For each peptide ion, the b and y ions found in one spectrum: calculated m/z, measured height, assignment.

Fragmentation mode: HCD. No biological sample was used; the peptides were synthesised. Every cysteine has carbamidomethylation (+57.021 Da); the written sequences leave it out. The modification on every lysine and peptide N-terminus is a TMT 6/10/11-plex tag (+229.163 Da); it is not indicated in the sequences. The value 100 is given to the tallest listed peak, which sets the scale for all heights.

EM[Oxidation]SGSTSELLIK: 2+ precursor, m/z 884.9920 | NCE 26
376.276: I = 100 [y1]
489.360: I = 40 [y2]
1393.708: I = 38 [b11]
1280.624: I = 30 [b10]
359.213: I = 29 [b1]
602.444: I = 23 [y3]
715.528: I = 23 [y4]
1054.456: I = 21 [b8]
1167.540: I = 20 [b9]
931.603: I = 14 [y6]
1176.704: I = 14 [y9]
1263.736: I = 13 [y10]
506.248: I = 12 [b2]
1410.771: I = 12 [y11]
1032.650: I = 9 [y7]
593.280: I = 8 [b3]
737.334: I = 6 [b5]
650.302: I = 5 [b4]
1119.682: I = 5 [y8]

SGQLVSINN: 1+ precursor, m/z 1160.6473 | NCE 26
714.435: I = 100 [b5]
914.551: I = 65 [b7]
801.467: I = 55 [b6]
1028.594: I = 52 [b8]
615.366: I = 42 [b4]
502.282: I = 16 [b3]
317.202: I = 3 [b1]
374.224: I = 2 [b2]
447.220: I = 2 [y4]
247.104: I = 1 [y2]

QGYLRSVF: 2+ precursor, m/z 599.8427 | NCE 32
424.253: I = 100 [b5^2]
578.314: I = 100 [b3]
517.303: I = 95 [b7^2]
841.457: I = 85 [y7]
467.769: I = 73 [b6^2]
691.398: I = 66 [b4]
358.229: I = 54 [b1]
166.086: I = 35 [y1]
415.250: I = 21 [b2]
508.288: I = 16 [y4]
265.155: I = 12 [y2]
621.372: I = 11 [y5]
784.435: I = 11 [y6]
847.499: I = 3 [b5]

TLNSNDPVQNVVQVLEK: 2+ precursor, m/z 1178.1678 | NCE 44
874.447: I = 100 [b6]
331.218: I = 53 [b1]
376.276: I = 49 [y1]
558.345: I = 32 [b3]
618.402: I = 32 [y3]
505.318: I = 29 [y2]
444.302: I = 28 [b2]
759.420: I = 20 [b5]
717.471: I = 18 [y4]
1070.568: I = 14 [b8]
645.377: I = 13 [b4]
845.529: I = 13 [y5]
944.598: I = 12 [y6]
1312.669: I = 7 [b10]
971.500: I = 6 [b7]
1198.627: I = 6 [b9]
1043.666: I = 4 [y7]
1157.709: I = 3 [y8]
1285.768: I = 2 [y9]
1411.738: I = 2 [b11]
1481.889: I = 2 [y11]

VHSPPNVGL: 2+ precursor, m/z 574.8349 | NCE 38
553.330: I = 100 [b3]
431.243: I = 97 [b6^2]
466.298: I = 51 [b2]
325.695: I = 33 [b4^2]
329.239: I = 21 [b1]
861.478: I = 21 [b6]
596.340: I = 19 [y6]
480.777: I = 18 [b7^2]
189.123: I = 10 [y2]
509.288: I = 9 [b8^2]
374.221: I = 6 [b5^2]
499.287: I = 6 [y5]
132.102: I = 5 [y1]
288.192: I = 3 [y3]
650.382: I = 3 [b4]
960.546: I = 1 [b7]
1017.568: I = 1 [b8]

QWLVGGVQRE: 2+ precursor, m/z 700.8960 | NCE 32
358.229: I = 100 [b1]
657.392: I = 51 [b3]
645.331: I = 46 [y6]
544.308: I = 44 [b2]
756.461: I = 42 [b4]
1043.563: I = 41 [y9]
744.400: I = 38 [y7]
627.369: I = 36 [b9^2]
857.484: I = 30 [y8]
870.503: I = 25 [b6]
969.572: I = 18 [b7]
588.310: I = 13 [y5]
304.162: I = 9 [y2]
813.482: I = 9 [b5]
432.220: I = 6 [y3]
1097.630: I = 6 [b8]
148.060: I = 2 [y1]
531.289: I = 2 [y4]

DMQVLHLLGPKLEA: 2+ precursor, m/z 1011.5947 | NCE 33
843.514: I = 100 [y6]
816.449: I = 96 [b5]
703.365: I = 90 [b4]
604.296: I = 89 [b3]
953.508: I = 86 [b6]
956.598: I = 74 [y7]
1066.592: I = 48 [b7]
786.492: I = 47 [y5]
345.197: I = 46 [b1]
1069.682: I = 43 [y8]
1206.741: I = 39 [y9]
1179.676: I = 33 [b8]
846.008: I = 30 [b11^2]
967.071: I = 27 [b13^2]
476.238: I = 25 [b2]
1319.825: I = 20 [y10]
902.550: I = 16 [b12^2]
1236.697: I = 14 [b9]
839.500: I = 10 [y13^2]
603.874: I = 7 [y9^2]

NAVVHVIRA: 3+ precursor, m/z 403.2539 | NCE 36
415.250: I = 100 [b2]
514.319: I = 80 [b3]
458.309: I = 53 [y4]
595.367: I = 38 [y5]
613.387: I = 32 [b4]
344.213: I = 27 [b1]
298.187: I = 25 [y5^2]
359.240: I = 23 [y3]
694.436: I = 11 [y6]
246.156: I = 4 [y2]
375.727: I = 4 [b5^2]
347.722: I = 2 [y6^2]
425.261: I = 1 [b6^2]
793.504: I = 1 [y7]

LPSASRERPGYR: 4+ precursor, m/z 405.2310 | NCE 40
343.254: I = 100 [b1]
492.257: I = 41 [y4]
175.119: I = 31 [y1]
425.890: I = 17 [y11^3]
527.339: I = 13 [b3]
395.204: I = 12 [y3]
324.682: I = 6 [y5^2]
246.632: I = 5 [y4^2]
638.331: I = 5 [y11^2]
338.182: I = 4 [y2]
389.204: I = 4 [y6^2]
440.307: I = 3 [b2]
589.805: I = 3 [y10^2]
376.223: I = 2 [b8^3]
546.289: I = 2 [y9^2]
598.376: I = 2 [b4]
340.849: I = 1 [y8^3]
393.539: I = 1 [y10^3]
421.258: I = 1 [b6^2]
485.780: I = 1 [b7^2]
648.358: I = 1 [y5]